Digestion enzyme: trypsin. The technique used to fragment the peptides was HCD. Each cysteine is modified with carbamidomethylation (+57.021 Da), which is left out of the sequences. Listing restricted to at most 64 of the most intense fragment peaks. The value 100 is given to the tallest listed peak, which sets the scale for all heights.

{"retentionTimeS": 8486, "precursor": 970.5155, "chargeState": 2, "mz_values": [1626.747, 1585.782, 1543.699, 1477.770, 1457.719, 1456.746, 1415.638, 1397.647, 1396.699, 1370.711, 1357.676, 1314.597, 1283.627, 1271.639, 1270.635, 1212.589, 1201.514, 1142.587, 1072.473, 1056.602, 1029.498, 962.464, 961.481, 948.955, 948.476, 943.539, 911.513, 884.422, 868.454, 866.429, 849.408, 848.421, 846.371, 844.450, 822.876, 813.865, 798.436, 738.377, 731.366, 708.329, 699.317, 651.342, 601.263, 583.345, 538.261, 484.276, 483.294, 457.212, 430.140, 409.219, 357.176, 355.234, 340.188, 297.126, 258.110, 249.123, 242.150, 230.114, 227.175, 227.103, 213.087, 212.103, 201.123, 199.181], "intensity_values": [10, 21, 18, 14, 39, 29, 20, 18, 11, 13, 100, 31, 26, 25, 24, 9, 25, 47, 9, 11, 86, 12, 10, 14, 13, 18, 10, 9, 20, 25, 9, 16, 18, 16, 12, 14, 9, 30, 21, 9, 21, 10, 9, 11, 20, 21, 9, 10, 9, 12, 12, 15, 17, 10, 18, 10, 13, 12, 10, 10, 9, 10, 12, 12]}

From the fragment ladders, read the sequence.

The neutral mass calculated from the precursor m/z 970.5155 and charge 2+ is 1939.016 Da.

y ladder from the C-terminus, baseline water + proton = 19.018:
y 409.219: +390.201 = an unassigned stretch
y 538.261: +129.042 = E
y 651.342: +113.081 = L/I
y 738.377: +87.035 = S
y 866.429: +128.052 = Q
y 1029.498: +163.069 = Y
y 1142.587: +113.089 = L/I
y 1270.635: +128.048 = Q
y 1357.676: +87.041 = S
y 1456.746: +99.070 = V
y 1585.782: +129.036 = a gap consistent with E
Delta (MH+ - last y): 354.24 = an unassigned stretch

b ladder (N-terminus first), start = proton (1.007):
b2 227.175: +226.168 = a gap consistent with L/I + L/I
b3 355.234: +128.059 = Q
b4 484.276: +129.042 = a gap consistent with E
b5 583.345: +99.069 = V
b7 798.436: +215.091 = possibly N + T, or Q + S
b8 911.513: +113.077 = L/I

These steps get as far as [gap 226.168]Q[gap 129.042]VSQLYQSLE[gap 390.201], leaving the gaps open. Read L as L or I.

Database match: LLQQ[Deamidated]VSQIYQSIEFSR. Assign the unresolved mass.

LL accounts for the 226.168 gap (calc. 226.168).
Q[Deamidated] accounts for the 129.042 gap (calc. 129.043).
FSR accounts for the 390.201 gap (calc. 390.202).
Peptide mass: 1939.005 Da (calculated).

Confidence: 0.99
Assigned peaks: 1357.68 [y11]; 1029.50 [y8]; 1142.59 [y9]; 738.38 [y6]; 1456.75 [y12]; 866.43 [y7]; 1271.64 [y10 M+1]; 1270.64 [y10]; 1585.78 [y13]; 484.28 [b4]; 538.26 [y4]; 258.11 [int. QQ[Deamidated]]; 848.42 [y7-H2O]; 355.23 [b3]; 242.15 [int. LQ]; 357.18 [int. QQ[Deamidated]V]; 230.11 [int. QQ[Deamidated]-CO]; 201.12 [int. SI]; 199.18 [a2]; 409.22 [y3]; 583.35 [b5]; 227.18 [b2]; 651.34 [y5]; 911.51 [b8]; 798.44 [b7]; 849.41 [y7-NH3]